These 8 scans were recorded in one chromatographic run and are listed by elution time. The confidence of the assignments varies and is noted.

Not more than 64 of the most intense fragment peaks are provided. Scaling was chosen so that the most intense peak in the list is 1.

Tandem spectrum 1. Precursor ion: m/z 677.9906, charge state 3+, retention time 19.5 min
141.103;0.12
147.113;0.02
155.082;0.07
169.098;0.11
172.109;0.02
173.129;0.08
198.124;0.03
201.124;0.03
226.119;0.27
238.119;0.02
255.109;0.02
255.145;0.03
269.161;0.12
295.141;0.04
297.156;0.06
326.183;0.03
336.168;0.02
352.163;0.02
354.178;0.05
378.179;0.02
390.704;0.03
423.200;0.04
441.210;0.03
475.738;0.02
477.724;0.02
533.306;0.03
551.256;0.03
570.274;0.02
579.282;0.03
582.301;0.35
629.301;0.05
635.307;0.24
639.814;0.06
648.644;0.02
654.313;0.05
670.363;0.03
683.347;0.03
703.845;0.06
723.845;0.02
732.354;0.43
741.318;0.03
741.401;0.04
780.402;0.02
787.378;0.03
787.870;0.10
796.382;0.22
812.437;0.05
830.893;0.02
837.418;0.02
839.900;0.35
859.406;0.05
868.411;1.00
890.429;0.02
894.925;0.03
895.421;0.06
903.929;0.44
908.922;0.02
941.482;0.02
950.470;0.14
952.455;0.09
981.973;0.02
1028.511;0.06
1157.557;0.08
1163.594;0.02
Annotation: 683.347 (y7) | 780.402 (y8 +P) | 390.704 (y8++) | 837.418 (y9 +G) | 950.470 (y10 +P(+15.99)) | 475.738 (y10++) | 1163.594 (y12 +GR) | 582.301 (y12++) | 639.814 (y13++ +D) | 703.845 (y14++ +Q) | 732.354 (y15++ +G) | 796.382 (y16++ +Q) | 839.900 (y17++ +S) | 868.411 (y18++ +G) | 903.929 (y19++ +A) | 952.455 (y20++ +P) | 635.307 (y20+++) | 654.313 (y21+++ +G) | 226.119 (b3 +AGP) | 297.156 (b4 +A) | 354.178 (b5 +G) | 441.210 (b6 +S) | 255.145 (y2-NH3) | 723.845 (y15-NH3++) | 787.378 (y16-H2O++) | 787.870 (y16-NH3++) | 830.893 (y17-H2O++) | 859.406 (y18-H2O++) | 894.925 (y19-H2O++) | 895.421 (y19-NH3++) | 336.168 (b5-H2O) | 423.200 (b6-H2O) | 551.256 (b7-H2O) | 198.124 (a3) | 269.161 (a4) | 326.183 (a5) | 141.103 (internal-PA-CO) | 155.082 (internal-GP) | 169.098 (internal-PA)
Rank 1: AGPAGSQGQDGRP(+15.99)GPP(+15.99)GPSGPR
Posterior probability: 65%
Other contenders: AGPAGSQGQDGRP(+15.99)GPPGP(+15.99)SGPR [5%]
The fragments leave the site open.

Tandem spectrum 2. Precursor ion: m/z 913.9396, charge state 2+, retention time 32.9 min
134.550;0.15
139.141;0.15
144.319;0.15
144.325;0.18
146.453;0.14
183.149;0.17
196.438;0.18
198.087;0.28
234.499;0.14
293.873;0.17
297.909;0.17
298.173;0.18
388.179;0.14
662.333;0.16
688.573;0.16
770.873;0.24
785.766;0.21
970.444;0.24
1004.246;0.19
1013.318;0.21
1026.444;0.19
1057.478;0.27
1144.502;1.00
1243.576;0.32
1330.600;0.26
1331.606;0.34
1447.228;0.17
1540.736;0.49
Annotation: 970.444 (y10) | 1057.478 (y11 +S) | 1144.502 (y12 +S) | 1243.576 (y13 +V) | 1330.600 (y14 +S) | 1540.736 (y16 +PL) | 770.873 (y16++) | 198.087 (b3-H2O) | 298.173 (internal-PLS) | 1331.606 (y14 isotope)
Rank 1: GASAPLSVSSSSSSSSVSSR
Posterior probability: 90%
Calculated mass: 1825.8654 Da | Bond coverage: 6 of 19 | From protein: Desmoplakin b (LOC115591463, A0A671W225) | Protein's organism: Sparus aurata | Residues whose order the peaks leave open: G1-A4, P5-L6, S11-R20

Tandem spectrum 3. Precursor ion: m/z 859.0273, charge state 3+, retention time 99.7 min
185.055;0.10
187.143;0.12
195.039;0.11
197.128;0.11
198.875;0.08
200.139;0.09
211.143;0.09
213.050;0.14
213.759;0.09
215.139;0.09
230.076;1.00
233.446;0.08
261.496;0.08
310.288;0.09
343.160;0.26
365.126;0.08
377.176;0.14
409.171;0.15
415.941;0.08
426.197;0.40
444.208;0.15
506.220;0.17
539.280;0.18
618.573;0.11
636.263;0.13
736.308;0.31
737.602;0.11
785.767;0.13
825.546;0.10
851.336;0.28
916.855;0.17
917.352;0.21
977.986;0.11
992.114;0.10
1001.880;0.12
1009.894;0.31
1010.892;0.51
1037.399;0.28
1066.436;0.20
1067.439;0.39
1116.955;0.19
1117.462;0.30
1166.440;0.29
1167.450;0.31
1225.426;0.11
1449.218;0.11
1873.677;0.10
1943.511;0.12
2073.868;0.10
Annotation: 377.176 (y3 +SRD) | 506.220 (y4 +E) | 736.308 (y6 +TE) | 851.336 (y7 +D) | 1037.399 (y9 +GE) | 1166.440 (y10 +E) | 916.855 (y16++) | 1009.894 (y17++ +W) | 1066.436 (y18++ +L) | 1116.955 (y19++ +T) | 230.076 (b2 +DN) | 343.160 (b3 +L) | 444.208 (b4 +T) | 213.050 (b2-NH3) | 426.197 (b4-H2O) | 539.280 (b5-H2O) | 187.143 (internal-LT-CO) | 197.128 (internal-LT-H2O) | 215.139 (internal-LT) | 917.352 (y16++ isotope) | 1117.462 (y19++ isotope) | 1167.450 (y10 isotope)
Rank 1: DNLTLWTSDNQVEGEDTEESRD, carrying a sodium ion in place of a proton (+21.982 Da) at an undetermined site
Posterior probability: 90%
From protein: Tyrosine 3-monooxygenase/tryptophan 5-monooxygenase activation protein, beta polypeptide like (LOC115567184, A0A671V5M6) | Protein's organism: Sparus aurata

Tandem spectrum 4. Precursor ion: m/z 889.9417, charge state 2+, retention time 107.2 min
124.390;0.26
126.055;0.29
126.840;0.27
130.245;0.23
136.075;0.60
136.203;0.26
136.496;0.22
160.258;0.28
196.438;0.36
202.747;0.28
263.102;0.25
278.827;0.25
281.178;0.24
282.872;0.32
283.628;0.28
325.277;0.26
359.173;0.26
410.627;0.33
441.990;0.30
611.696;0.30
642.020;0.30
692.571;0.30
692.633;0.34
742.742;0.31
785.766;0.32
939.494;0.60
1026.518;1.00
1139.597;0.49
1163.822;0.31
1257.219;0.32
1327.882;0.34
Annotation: 939.494 (y8) | 1026.518 (y9 +S) | 1139.597 (y10 +I) | 263.102 (b2 +FD) | 136.075 (immonium Y)
Rank 1: FDRGYISPYFINSAK isolated at M+1
Posterior probability: 60%

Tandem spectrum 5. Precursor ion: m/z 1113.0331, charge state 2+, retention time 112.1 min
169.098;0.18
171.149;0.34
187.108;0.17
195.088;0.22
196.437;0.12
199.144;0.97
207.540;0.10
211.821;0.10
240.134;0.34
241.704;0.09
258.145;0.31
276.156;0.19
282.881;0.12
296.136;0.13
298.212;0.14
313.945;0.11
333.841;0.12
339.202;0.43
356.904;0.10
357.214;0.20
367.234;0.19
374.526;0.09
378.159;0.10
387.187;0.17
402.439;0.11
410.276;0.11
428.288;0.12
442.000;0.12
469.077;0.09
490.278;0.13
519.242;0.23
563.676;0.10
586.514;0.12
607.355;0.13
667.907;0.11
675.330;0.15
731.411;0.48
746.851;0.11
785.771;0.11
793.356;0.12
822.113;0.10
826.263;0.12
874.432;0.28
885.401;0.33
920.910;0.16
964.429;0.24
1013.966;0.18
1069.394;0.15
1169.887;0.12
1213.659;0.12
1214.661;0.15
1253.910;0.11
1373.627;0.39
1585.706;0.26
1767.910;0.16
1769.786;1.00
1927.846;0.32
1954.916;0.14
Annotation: 276.156 (y2 +EK) | 519.242 (y4 +NE) | 675.330 (y6 +GV) | 1585.706 (y14) | 793.356 (y14++) | 1769.786 (y16 +PS) | 885.401 (y16++) | 920.910 (y17++ +A) | 1927.846 (y18 +S) | 964.429 (y18++) | 1013.966 (y19++ +V) | 199.144 (b2 +VV) | 298.212 (b3 +V) | 874.432 (b9) | 258.145 (y2-H2O) | 387.187 (y3-H2O) | 367.234 (b4-H2O) | 171.149 (a2) | 169.098 (internal-AP) | 187.108 (internal-VS) | 357.214 (internal-VVSA)
Rank 1: VVVSAPSPDAPMFVMGVNEEK with a sodium ion in place of a proton (+21.982 Da) (unlocalised)
Posterior probability: 40%

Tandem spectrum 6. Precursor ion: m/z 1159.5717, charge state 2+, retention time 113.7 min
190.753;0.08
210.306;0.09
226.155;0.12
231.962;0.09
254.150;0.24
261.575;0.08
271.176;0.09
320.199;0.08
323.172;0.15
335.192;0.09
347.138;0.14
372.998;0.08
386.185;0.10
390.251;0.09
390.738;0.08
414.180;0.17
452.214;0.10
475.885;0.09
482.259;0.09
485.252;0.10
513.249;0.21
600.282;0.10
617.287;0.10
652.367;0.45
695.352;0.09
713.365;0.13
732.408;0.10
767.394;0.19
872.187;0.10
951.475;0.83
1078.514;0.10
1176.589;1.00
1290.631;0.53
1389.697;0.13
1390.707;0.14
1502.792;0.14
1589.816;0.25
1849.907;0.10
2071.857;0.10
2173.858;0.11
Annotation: 335.192 (y3 +STK) | 482.259 (y4 +F) | 652.367 (y6 +GL) | 767.394 (y7 +N(+0.98)) | 951.475 (y9 +PS) | 1176.589 (y11 +PQ) | 1290.631 (y12 +N) | 1389.697 (y13 +V) | 695.352 (y13++) | 1502.792 (y14 +L) | 1589.816 (y15 +S) | 452.214 (b5-H2O) | 254.150 (internal-PGV) | 323.172 (internal-PQP) | 347.138 (internal-C(+57.02)VS) | 414.180 (internal-PGVC(+57.02)) | 513.249 (internal-PGVC(+57.02)V) | 600.282 (internal-PGVC(+57.02)VS) | 1390.707 (y13 isotope)
Rank 1: SEPGVC(+57.02)VSLVNPQPSN(+0.98)GLFSTK
Posterior probability: 90%
Calculated mass: 2317.1260 Da | Bond coverage: 10 of 21 | From protein: Leucine--tRNA ligase, cytoplasmic (LARS1, A0A671UWT6) | Protein's organism: Sparus aurata | Residues whose order the peaks leave open: S1-V7, P12-Q13, P14-S15, G17-L18, S20-K22

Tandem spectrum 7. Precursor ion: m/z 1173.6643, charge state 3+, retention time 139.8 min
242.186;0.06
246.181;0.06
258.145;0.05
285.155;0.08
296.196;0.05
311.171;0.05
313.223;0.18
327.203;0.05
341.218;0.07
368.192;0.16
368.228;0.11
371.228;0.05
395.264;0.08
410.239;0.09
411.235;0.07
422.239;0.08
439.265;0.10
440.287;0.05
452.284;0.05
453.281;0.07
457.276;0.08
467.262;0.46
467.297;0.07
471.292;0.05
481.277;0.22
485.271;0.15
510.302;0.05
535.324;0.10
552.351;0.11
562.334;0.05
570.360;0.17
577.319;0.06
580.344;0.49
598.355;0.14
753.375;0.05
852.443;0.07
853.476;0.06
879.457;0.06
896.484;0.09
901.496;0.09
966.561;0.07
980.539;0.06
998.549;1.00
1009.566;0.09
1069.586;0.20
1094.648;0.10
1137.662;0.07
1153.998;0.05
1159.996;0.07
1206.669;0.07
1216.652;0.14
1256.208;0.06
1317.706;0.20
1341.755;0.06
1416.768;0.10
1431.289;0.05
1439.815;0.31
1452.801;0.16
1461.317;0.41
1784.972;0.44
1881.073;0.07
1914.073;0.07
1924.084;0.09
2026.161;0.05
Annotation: 246.181 (y2 +VK) | 577.319 (y5 +TTE) | 901.496 (y8 +PNL) | 998.549 (y9 +P) | 1069.586 (y10 +A) | 1216.652 (y11 +F) | 1317.706 (y12 +T) | 1416.768 (y13 +V) | 1784.972 (y17) | 2026.161 (y19 +LK) | 1206.669 (y23++) | 1256.208 (y24++ +V) | 341.218 (b4) | 598.355 (b7 +GTV) | 980.539 (y9-H2O) | 481.277 (b6-H2O) | 580.344 (b7-H2O) | 313.223 (a4) | 570.360 (a7) | 242.186 (internal-LK) | 258.145 (internal-GTV) | 285.155 (internal-GGIG) | 296.196 (internal-VPV) | 371.228 (internal-IGTV) | 422.239 (internal-PPNL)
Rank 1: IGGIGTVPVGRVETGVLKPGTLVTFAPPNLTTEVK isolated at M+1
Posterior probability: 90%
Calculated mass: 3516.9920 Da | Bond coverage: 14 of 34 | From protein: Elongation factor 1-alpha (LOC115578801, A0A671YY60) | Protein's organism: Sparus aurata | Residues whose order the peaks leave open: I1-I4, G5-V7, P8-R11, E13-V16, L17-K18, P19-L22, P28-L30, T31-E33, V34-K35

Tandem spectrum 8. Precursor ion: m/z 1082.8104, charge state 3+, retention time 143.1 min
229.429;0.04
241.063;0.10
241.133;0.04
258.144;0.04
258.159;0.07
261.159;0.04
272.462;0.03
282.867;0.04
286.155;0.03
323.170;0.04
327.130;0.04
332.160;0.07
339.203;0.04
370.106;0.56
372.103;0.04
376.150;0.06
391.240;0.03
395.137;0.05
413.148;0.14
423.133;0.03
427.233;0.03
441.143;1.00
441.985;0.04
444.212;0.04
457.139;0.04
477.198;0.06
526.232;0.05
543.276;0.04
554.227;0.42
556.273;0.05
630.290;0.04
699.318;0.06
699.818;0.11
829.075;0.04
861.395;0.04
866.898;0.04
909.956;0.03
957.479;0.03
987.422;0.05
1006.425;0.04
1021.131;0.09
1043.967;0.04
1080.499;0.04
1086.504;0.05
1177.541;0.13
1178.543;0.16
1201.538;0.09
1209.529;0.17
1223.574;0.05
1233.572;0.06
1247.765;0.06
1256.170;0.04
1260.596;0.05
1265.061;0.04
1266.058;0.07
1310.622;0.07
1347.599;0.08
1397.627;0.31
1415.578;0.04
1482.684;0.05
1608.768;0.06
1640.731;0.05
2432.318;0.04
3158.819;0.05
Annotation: 391.240 (y3 +IMK) | 957.479 (y8) | 1086.504 (y9 +E) | 1223.574 (y10 +H) | 1640.731 (y14) | 987.422 (y17++ +GM(+15.99)E) | 1043.967 (y18++ +L) | 1209.529 (y21++ +PSF) | 241.063 (b2 +C(+39.99)P) | 370.106 (b3 +E) | 441.143 (b4 +A) | 554.227 (b5 +L) | 1177.541 (y21-CH4SO++) | 1265.061 (y22-NH3++) | 423.133 (b4-H2O) | 413.148 (a4) | 526.232 (a5) | 261.159 (internal-LF) | 332.160 (internal-PSF)
Rank 1: C(+39.99)PEALFQPSFLGM(+15.99)ESC(+57.02)GIHETTYNSIMK
Posterior probability: 40%

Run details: Origin (species): Sparus aurata. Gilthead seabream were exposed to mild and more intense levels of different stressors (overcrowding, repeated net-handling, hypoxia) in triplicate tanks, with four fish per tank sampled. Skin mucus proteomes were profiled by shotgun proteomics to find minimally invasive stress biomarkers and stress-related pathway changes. Conditions of this sample: material: skin mucus; treatment: hypoxia. The peptides come from proteins digested with trypsin. The measurements were made on Q Exactive.